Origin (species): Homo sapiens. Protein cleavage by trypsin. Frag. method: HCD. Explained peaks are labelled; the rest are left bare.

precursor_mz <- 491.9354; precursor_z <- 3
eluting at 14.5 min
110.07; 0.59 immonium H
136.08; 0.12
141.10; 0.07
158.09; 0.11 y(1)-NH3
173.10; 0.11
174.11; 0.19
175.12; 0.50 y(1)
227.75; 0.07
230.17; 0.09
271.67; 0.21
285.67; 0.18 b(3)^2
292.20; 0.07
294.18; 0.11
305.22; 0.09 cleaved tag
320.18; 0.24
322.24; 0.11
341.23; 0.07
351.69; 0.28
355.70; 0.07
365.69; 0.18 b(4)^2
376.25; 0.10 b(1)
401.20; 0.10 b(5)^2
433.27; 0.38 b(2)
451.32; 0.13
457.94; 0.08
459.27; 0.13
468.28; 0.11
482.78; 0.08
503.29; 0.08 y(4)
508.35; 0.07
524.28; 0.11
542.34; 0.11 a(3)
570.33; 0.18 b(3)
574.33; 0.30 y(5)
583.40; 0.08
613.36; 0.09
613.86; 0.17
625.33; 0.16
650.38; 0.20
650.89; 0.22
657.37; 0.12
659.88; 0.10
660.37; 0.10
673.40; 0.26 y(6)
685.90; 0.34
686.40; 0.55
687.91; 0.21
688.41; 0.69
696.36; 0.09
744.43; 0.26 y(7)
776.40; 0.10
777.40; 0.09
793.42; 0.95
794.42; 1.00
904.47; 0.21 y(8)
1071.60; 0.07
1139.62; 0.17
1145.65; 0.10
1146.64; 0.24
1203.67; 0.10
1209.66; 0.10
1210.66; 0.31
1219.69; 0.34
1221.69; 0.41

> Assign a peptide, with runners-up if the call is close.
(tmtpro)-AGHC(cam)AVAINTR [firm]